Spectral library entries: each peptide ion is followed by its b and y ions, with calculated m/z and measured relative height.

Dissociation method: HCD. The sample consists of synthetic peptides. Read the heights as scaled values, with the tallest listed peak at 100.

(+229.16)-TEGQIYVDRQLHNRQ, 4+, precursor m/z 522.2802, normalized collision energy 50
147.076 7 y1
277.643 4 y4 2+
303.178 10 y2
331.218 68 b1
334.185 1 y5 2+
417.220 24 y3
460.260 100 b2
476.265 12 y7 2+
517.282 87 b3
533.779 4 y8 2+
554.279 23 y4
583.313 13 y9 2+
645.341 67 b4
646.346 23 b9 2+
647.348 8 b14 3+
664.845 11 y10 2+
667.363 17 y5
721.387 3 y11 2+
758.425 5 b5
795.422 8 y6
921.488 4 b6

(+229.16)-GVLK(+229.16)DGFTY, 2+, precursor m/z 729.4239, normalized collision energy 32
182.081 1 y1
283.129 3 y2
287.192 5 b1
386.260 8 b2
428.805 8 b4 2+
486.318 100 b5 2+
499.344 7 b3
514.829 10 b6 2+
588.363 35 b7 2+
638.887 36 b8 2+
856.602 1 b4
959.504 6 y6
971.629 1 b5
1028.651 1 b6
1072.588 7 y7
1171.656 3 y8

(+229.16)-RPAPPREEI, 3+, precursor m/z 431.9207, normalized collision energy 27
132.102 32 y1
193.639 43 b1 2+
277.684 56 b3 2+
326.211 13 b4 2+
370.701 65 y6 2+
386.271 30 b1
643.341 68 y5
740.394 100 y6
908.484 32 y8

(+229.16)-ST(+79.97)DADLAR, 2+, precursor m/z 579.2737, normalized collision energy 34
175.119 52 y1
246.156 6 y2
317.202 9 b1
359.240 100 y3
474.267 8 y4
498.216 11 b2
545.304 53 y5
613.243 22 b3
660.331 41 y6
799.307 38 b5
912.391 11 b6
983.428 7 b7

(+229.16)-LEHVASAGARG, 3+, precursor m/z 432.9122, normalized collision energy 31
303.178 1 y3
305.182 88 b3 2+
343.254 4 b1
354.716 17 b4 2+
360.199 11 y4
390.234 10 b5 2+
413.220 2 y9 2+
431.236 14 y5
433.750 4 b6 2+
472.297 61 b2
518.268 56 y6
589.305 100 y7
609.356 81 b3
688.374 14 y8

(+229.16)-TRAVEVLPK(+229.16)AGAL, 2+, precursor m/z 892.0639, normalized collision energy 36
331.218 11 b1
487.319 18 b2
558.356 6 b3
657.424 6 b4
688.456 6 y5
726.959 83 y12 2+
762.487 48 b10 2+
785.508 100 y6
786.467 52 b5
790.998 58 b11 2+
826.517 56 b12 2+
885.536 20 b6
898.592 20 y7
997.661 16 y8
998.620 50 b7
1126.703 5 y9
1296.809 9 y11

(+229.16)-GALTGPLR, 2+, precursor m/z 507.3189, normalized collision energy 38
175.119 95 y1
287.192 11 b1
288.203 2 y2
358.229 25 b2
364.227 1 y7 2+
385.256 6 y3
442.277 11 y4
471.313 31 b3
543.325 10 y5
572.361 28 b4
629.382 100 b5
656.409 8 y6
726.435 5 b6
727.446 7 y7
839.519 17 b7

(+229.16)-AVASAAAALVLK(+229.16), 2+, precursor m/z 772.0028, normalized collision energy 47
301.207 100 b1
376.276 36 y1
400.276 50 b2
471.313 30 b3
489.360 20 y2
558.345 29 b4
588.428 8 y3
629.382 26 b5
700.419 28 b6
701.512 2 y4
771.456 23 b7
842.493 18 b8
914.624 1 y7
955.577 4 b9

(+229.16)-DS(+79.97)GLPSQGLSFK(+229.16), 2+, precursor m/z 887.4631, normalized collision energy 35
345.197 60 b1
376.276 89 y1
512.195 12 b2
523.344 26 y2
546.816 8 y8 2+
569.217 8 b3
610.376 41 y3
682.301 46 b4
723.460 11 y4
780.482 37 y5
908.540 8 y6
995.572 12 y7
1092.625 100 y8
1262.731 11 y10

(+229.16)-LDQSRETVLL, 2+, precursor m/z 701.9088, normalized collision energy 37
132.102 5 y1
245.186 28 y2
343.254 45 b1
344.254 4 y3
415.240 28 b5 2+
458.281 94 b2
479.761 21 b6 2+
530.285 52 b7 2+
530.785 18 y9 2+
574.345 5 y5
579.819 72 b8 2+
586.340 27 b3
636.361 100 b9 2+
673.372 19 b4
730.446 4 y6
817.478 9 y7
945.536 63 y8
1059.563 8 b7
1060.563 32 y9
1158.632 9 b8

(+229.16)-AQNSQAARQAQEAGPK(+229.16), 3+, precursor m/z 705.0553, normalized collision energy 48
237.168 10 y2 2+
301.207 100 b1
376.276 64 y1
429.266 73 b2
473.328 94 y2
528.791 14 b8 2+
529.296 6 y8 2+
530.350 92 y3
543.309 67 b3
592.820 3 b9 2+
601.387 56 y4
607.346 3 y9 2+
628.339 6 b10 2+
630.341 47 b4
678.383 10 y11 2+
692.368 9 b11 2+
730.430 38 y5
756.889 14 b12 2+
758.399 61 b5
792.408 6 b13 2+
820.919 4 b14 2+
829.437 44 b6
858.488 5 y6
900.474 27 b7
929.525 8 y7
1056.575 7 b8
1057.584 6 y8

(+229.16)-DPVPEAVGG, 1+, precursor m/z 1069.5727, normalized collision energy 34
232.129 1 y3
303.166 2 y4
345.197 100 b1
442.250 46 b2
529.262 24 y6
541.318 98 b3
638.371 2 b4
725.383 4 y8
767.414 20 b5
838.451 21 b6
937.519 8 b7
994.541 2 b8

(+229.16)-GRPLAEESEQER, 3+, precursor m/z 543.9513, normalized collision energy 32
175.119 75 y1
222.150 23 b2 2+
304.162 6 y2
327.218 7 b4 2+
362.737 8 b5 2+
427.258 41 b6 2+
432.220 37 y3
443.293 7 b2
491.780 43 b7 2+
535.296 31 b8 2+
561.263 10 y4
594.281 6 y10 2+
599.817 95 b9 2+
648.295 50 y5
663.846 70 b10 2+
728.367 100 b11 2+
777.337 43 y6
906.380 34 y7
977.417 28 y8
1187.554 17 y10
1198.627 3 b9